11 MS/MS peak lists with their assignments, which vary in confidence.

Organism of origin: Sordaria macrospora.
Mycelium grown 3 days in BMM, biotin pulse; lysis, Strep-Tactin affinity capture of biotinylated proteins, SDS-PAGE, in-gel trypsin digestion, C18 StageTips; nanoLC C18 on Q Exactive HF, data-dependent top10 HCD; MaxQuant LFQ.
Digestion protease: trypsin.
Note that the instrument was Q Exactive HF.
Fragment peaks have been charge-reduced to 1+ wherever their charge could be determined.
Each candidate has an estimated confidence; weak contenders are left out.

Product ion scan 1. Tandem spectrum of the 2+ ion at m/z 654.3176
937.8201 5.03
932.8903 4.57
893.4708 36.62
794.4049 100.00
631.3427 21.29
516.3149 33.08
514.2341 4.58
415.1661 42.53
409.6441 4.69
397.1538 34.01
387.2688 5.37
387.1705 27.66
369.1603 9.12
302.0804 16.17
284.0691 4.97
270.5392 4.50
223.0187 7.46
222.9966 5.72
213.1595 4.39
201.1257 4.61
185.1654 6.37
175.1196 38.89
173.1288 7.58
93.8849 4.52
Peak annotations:
- 175.1196: y1
- 387.2688: y3
- 516.3149: y4
- 631.3427: y5
- 794.4049: y6
- 893.4708: y7
- 302.0804: b3
- 415.1661: b4
- 514.2341: b5
- 284.0691: b3-H2O
- 397.1538: b4-H2O
- 387.1705: a4
- 173.1288: internal-SL-CO
- 185.1654: internal-LV-CO
- 201.1257: internal-SL
- 213.1595: internal-LV
Top candidate: C(+39.99)ASLVYDELVR
Match confidence: more likely than not
Precursor neutral mass: 1306.621 Da

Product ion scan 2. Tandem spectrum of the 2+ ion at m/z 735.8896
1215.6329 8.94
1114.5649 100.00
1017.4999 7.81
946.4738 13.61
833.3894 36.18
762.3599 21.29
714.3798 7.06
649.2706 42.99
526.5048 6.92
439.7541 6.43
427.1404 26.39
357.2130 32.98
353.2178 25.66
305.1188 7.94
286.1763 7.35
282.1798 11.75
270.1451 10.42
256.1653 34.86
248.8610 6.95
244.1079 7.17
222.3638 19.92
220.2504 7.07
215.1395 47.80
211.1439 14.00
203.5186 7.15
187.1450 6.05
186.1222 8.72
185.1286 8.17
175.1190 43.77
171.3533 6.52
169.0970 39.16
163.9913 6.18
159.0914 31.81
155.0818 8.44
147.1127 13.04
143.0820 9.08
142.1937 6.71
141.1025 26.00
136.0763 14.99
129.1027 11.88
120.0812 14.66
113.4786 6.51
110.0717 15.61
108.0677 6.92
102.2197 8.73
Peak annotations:
- 175.1190: y1
- 649.2706: y6
- 762.3599: y7
- 833.3894: y8
- 946.4738: y9
- 1017.4999: y10
- 1114.5649: y11
- 1215.6329: y12
- 143.0820: b2
- 256.1653: b3
- 357.2130: b4
- 141.1025: internal-PA-CO
- 169.0970: internal-PA
- 185.1286: internal-AI
- 187.1450: internal-IT-CO
- 215.1395: internal-IT
- 270.1451: internal-TPA
- 282.1798: internal-PAL
- 286.1763: internal-AIT
- 353.2178: internal-PALA
Top candidate: AAITPALAIGAC(+57.02)ADR
Match confidence: almost certain
Backbone bonds with an ion: 9 of 14
Protein: Ammonium transporter (SMACR_02744, A0A8S9A388)
Location: 136-150
Precursor neutral mass: 1469.765 Da

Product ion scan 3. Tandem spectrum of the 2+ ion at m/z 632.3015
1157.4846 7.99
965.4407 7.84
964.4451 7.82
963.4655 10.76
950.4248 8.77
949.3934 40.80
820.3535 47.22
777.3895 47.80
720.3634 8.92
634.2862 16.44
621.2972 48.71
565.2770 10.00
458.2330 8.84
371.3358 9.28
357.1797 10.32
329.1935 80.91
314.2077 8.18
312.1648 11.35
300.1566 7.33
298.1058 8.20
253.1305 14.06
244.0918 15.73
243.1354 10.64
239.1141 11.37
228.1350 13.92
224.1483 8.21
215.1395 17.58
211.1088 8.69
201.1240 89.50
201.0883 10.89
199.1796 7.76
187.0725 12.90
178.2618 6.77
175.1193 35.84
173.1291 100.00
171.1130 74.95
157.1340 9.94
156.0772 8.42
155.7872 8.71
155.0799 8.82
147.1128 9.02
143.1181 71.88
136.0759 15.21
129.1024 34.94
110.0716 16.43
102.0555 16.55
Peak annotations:
- 175.1193: y1
- 329.1935: y3
- 458.2330: y4
- 621.2972: y5
- 720.3634: y6
- 777.3895: y7
- 963.4655: y9
- 171.1130: b2
- 300.1566: b3
- 357.1797: b4
- 312.1648: y3-NH3
- 143.1181: a2
- 155.0799: internal-PG
- 187.0725: internal-EG
- 201.0883: internal-AE
- 244.0918: internal-GEG
- 102.0555: E immonium
- 136.0759: Y immonium
Top candidate: VAEGEGVYEPGR via the M+1 peak
Match confidence: highly likely
Backbone bonds with an ion: 9 of 11
Protein: TPR repeat-containing protein (SMACR_07281, A0A8S8ZLY3)
Location: 856-867
Precursor neutral mass: 1262.588 Da (M+1 peak)

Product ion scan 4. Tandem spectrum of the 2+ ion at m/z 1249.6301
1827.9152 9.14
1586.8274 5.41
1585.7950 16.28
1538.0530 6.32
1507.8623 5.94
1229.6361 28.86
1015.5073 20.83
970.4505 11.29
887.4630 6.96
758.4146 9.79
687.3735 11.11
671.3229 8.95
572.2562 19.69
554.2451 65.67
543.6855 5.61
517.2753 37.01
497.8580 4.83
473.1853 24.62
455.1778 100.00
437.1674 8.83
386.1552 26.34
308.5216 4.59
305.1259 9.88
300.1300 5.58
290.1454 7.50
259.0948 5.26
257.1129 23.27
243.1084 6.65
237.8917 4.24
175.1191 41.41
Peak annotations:
- 175.1191: y1
- 290.1454: y2
- 517.2753: y4
- 687.3735: y6
- 758.4146: y7
- 887.4630: y8
- 1015.5073: y9
- 1229.6361: y11
- 1827.9152: y16
- 257.1129: b2
- 386.1552: b3
- 473.1853: b4
- 572.2562: b5
- 671.3229: b6
- 970.4505: b9
- 455.1778: b4-H2O
- 554.2451: b5-H2O
- 243.1084: internal-NQ
- 300.1300: internal-NQG
Top candidate: (+27.99)-VEESVVNQGWITLQEAGINLDR
Match confidence: highly likely
Backbone bonds with an ion: 14 of 21
Protein: Bifunctional ligase/repressor BirA (birA, P06709)
Location: 214-235
Precursor neutral mass: 2497.246 Da

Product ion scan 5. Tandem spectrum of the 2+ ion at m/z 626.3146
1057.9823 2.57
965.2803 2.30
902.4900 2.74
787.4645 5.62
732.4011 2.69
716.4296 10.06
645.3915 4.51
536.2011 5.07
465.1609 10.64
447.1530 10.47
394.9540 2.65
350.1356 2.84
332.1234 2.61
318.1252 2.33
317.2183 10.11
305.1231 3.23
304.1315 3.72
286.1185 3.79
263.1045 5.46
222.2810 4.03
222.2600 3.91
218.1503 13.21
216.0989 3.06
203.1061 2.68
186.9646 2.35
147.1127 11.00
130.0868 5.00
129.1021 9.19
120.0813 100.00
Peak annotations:
- 147.1127: y1
- 218.1503: y2
- 317.2183: y3
- 645.3915: y6
- 716.4296: y7
- 787.4645: y8
- 902.4900: y9
- 350.1356: b3
- 465.1609: b4
- 536.2011: b5
- 129.1021: y1-H2O
- 130.0868: y1-NH3
- 332.1234: b3-H2O
- 447.1530: b4-H2O
- 216.0989: internal-SQ
- 263.1045: internal-FD
- 120.0813: F immonium
Top candidate: (+27.99)-SSFDAASQIVAK
Match confidence: more likely than not
Precursor neutral mass: 1250.615 Da

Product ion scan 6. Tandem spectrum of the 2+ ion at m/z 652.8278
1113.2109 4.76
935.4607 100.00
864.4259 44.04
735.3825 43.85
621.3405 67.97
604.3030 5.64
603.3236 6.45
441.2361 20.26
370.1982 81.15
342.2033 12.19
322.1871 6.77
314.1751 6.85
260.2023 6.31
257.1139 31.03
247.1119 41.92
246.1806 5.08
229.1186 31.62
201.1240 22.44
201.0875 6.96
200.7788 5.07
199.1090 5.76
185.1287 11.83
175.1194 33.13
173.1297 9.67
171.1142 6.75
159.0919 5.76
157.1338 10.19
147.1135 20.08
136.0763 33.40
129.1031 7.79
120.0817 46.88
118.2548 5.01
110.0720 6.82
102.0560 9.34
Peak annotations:
- 175.1194: y1
- 322.1871: y2
- 621.3405: y5
- 735.3825: y6
- 864.4259: y7
- 935.4607: y8
- 257.1139: b2
- 370.1982: b3
- 441.2361: b4
- 603.3236: y5-H2O
- 229.1186: a2
- 342.2033: a3
- 157.1338: internal-IA-CO
- 171.1142: internal-PT-CO
- 185.1287: internal-IA
- 199.1090: internal-PT
- 201.0875: internal-AE
- 102.0560: E immonium
- 120.0817: F immonium
Top candidate: (+27.99)-DIIAENPTTFR
Match confidence: highly likely
Backbone bonds with an ion: 7 of 10
Protein: Phosphoketolase (SMACR_06396, A0A8S8ZI62)
Location: 424-434
Precursor neutral mass: 1303.641 Da

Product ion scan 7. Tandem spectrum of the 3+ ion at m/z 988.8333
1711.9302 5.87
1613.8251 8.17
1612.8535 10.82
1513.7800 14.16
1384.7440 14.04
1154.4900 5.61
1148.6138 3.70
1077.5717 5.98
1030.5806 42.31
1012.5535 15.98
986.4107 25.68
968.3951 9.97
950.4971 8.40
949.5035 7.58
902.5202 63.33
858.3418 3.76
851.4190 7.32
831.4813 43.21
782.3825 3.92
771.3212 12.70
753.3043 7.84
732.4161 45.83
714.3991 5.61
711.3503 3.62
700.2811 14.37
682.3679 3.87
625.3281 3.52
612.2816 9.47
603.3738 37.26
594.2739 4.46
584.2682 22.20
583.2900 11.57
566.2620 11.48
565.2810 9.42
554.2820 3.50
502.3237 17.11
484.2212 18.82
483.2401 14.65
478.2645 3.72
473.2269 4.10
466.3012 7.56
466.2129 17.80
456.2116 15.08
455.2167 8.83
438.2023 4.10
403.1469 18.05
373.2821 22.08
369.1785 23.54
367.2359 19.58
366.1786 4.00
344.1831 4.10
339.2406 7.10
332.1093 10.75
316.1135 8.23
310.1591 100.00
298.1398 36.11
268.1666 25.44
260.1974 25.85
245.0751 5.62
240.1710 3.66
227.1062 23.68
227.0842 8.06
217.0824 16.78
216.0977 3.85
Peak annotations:
- 260.1974: y2
- 373.2821: y3
- 502.3237: y4
- 603.3738: y5
- 732.4161: y6
- 831.4813: y7
- 902.5202: y8
- 1030.5806: y9
- 1384.7440: y10
- 1513.7800: y11
- 1612.8535: y12
- 1711.9302: y13
- 316.1135: b3
- 403.1469: b4
- 700.2811: b7
- 771.3212: b8
- 858.3418: b9
- 986.4107: b10
- 1154.4900: b12
- 714.3991: y6-H2O
- 1012.5535: y9-H2O
- 753.3043: b8-H2O
- 968.3951: b10-H2O
- 216.0977: internal-SQ
- 217.0824: internal-ES
- 245.0751: internal-DE
- 268.1666: internal-PAV
- 298.1398: internal-PEA
- 332.1093: internal-DES
- 344.1831: internal-TEL
- 367.2359: internal-PAVV
- 369.1785: internal-PEAA
- 456.2116: internal-PEAAS
- 466.2129: internal-EK(+226.08)-H2O
- 466.3012: internal-PAVVV
- 473.2269: internal-ETEL
- 483.2401: internal-K(+226.08)Q
- 484.2212: internal-EK(+226.08)
- 565.2810: internal-VEK(+226.08)-H2O
- 583.2900: internal-VEK(+226.08)
- 584.2682: internal-PEAASQ
- 594.2739: internal-EK(+226.08)Q-H2O
- 612.2816: internal-EK(+226.08)Q
- 711.3503: internal-VEK(+226.08)Q
Top candidate: ADESPEAASQPAVVVEK(+226.08)QAVETELLK
Match confidence: highly likely
Backbone bonds with an ion: 19 of 25
Protein: Uncharacterized protein (SMACR_06292, A0A8S8ZWH9)
Location: 591-616
Precursor neutral mass: 2963.478 Da

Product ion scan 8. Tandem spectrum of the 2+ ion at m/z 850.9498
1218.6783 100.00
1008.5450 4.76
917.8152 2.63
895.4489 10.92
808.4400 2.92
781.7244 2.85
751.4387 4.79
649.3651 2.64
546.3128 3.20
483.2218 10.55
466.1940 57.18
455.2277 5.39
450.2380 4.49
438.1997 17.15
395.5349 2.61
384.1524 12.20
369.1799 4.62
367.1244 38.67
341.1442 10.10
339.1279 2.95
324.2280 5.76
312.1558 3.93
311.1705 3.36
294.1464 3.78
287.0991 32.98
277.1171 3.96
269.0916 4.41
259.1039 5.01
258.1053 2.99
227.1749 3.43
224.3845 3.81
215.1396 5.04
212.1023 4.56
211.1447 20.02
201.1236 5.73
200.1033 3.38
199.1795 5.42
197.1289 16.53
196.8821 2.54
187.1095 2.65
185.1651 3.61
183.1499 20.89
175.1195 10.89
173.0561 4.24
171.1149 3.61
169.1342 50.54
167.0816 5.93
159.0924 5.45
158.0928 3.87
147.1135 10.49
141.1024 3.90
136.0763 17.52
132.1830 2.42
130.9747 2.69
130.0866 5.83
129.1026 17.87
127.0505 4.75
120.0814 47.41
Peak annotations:
- 147.1135: y1
- 450.2380: y4
- 895.4489: y9
- 1008.5450: y10
- 1218.6783: y12
- 173.0561: b2
- 287.0991: b3
- 384.1524: b4
- 483.2218: b5
- 129.1026: y1-H2O
- 130.0866: y1-NH3
- 269.0916: b3-H2O
- 367.1244: b4-NH3
- 466.1940: b5-NH3
- 259.1039: a3
- 455.2277: a5
- 169.1342: internal-PV-CO
- 171.1149: internal-VA
- 183.1499: internal-PI-CO
- 197.1289: internal-PV
- 199.1795: internal-IL-CO
- 201.1236: internal-LS
- 211.1447: internal-PI
- 212.1023: internal-NP
- 227.1749: internal-IL
- 311.1705: internal-NPV
- 324.2280: internal-PIL
Top candidate: N(+0.98)GNPVPILSSATVAMTK
Match confidence: more likely than not
Could also be: NGN(+0.98)PVPILSSATVAMTK - less likely
Protein: Uncharacterized protein (SMACR_02523, A0A8S8ZLI7)
Location: 467-483
Precursor neutral mass: 1699.885 Da

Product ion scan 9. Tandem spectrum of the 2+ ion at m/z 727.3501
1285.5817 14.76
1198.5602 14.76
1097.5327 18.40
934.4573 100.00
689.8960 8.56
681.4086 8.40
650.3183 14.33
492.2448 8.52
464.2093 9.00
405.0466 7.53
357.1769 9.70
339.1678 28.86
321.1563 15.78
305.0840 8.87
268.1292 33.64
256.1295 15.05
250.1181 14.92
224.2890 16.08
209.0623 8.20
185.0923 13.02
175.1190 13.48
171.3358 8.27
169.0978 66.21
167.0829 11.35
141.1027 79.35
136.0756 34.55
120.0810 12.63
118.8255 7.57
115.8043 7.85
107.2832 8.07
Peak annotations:
- 175.1190: y1
- 464.2093: y4
- 650.3183: y6
- 934.4573: y10
- 1097.5327: y11
- 1198.5602: y12
- 1285.5817: y13
- 169.0978: b2
- 256.1295: b3
- 357.1769: b4
- 339.1678: b4-H2O
- 141.1027: a2
- 167.0829: internal-PS-H2O
- 185.0923: internal-PS
- 136.0756: Y immonium
Top candidate: APSTYGGGLSVS(+27.99)SSR
Match confidence: less likely
Could also be: APSTYGGGLSVSSS(+27.99)R - less likely; APSTYGGGLSVSS(+27.99)SR - less likely
Protein: Keratin, type I cytoskeletal 14 (KRT14, P02533)
Location: 42-56
Precursor neutral mass: 1452.686 Da

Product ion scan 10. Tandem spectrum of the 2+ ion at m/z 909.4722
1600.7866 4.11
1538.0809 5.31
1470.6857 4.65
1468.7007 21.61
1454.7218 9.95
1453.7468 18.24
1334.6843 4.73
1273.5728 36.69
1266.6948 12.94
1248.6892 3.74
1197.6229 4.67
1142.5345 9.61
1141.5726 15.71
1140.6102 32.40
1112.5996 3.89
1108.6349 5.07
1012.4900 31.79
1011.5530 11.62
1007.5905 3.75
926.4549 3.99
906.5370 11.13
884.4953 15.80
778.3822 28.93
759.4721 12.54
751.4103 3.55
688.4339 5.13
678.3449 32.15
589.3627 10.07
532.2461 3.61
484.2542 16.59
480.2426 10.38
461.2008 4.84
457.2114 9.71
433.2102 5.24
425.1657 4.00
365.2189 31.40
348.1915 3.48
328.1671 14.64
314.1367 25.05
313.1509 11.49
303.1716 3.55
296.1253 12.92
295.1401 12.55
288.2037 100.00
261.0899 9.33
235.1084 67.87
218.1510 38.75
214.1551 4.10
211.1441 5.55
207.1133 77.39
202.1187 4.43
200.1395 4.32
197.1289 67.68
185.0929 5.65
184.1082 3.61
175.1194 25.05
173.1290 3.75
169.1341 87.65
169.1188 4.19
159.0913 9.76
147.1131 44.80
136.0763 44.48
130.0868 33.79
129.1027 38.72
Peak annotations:
- 147.1131: y1
- 218.1510: y2
- 365.2189: y3
- 480.2426: y4
- 678.3449: y6
- 1334.6843: y12
- 484.2542: b4
- 751.4103: b7
- 1011.5530: b9
- 1140.6102: b10
- 1453.7468: b13
- 1600.7866: b14
- 129.1027: y1-H2O
- 130.0868: y1-NH3
- 200.1395: y2-H2O
- 348.1915: y3-NH3
- 296.1253: internal-PTD-H2O
- 314.1367: internal-PTD
- 461.2008: internal-PTDF
Top candidate: (+27.99)-LDARPGLFLEPTDFAK
Match confidence: more likely than not
Precursor neutral mass: 1816.930 Da

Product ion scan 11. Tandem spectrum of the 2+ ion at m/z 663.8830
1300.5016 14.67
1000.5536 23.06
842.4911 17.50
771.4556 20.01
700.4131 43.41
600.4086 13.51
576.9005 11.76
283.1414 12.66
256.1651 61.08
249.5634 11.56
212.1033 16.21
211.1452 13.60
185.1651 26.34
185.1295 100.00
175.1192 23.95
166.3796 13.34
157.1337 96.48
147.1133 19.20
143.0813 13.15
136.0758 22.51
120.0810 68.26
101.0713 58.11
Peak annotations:
- 175.1192: y1
- 700.4131: y6
- 771.4556: y7
- 842.4911: y8
- 1000.5536: y10
- 185.1295: b2
- 256.1651: b3
- 157.1337: a2
- 143.0813: internal-AA
- 211.1452: internal-PL
Top candidate: ALAASAAAPLLMAR
Match confidence: almost certain
Backbone bonds with an ion: 7 of 13
Protein: Large ribosomal subunit protein uL4 C-terminal domain-containing protein (SMACR_02606, A0A8S9A057)
Location: 126-139
Precursor neutral mass: 1325.751 Da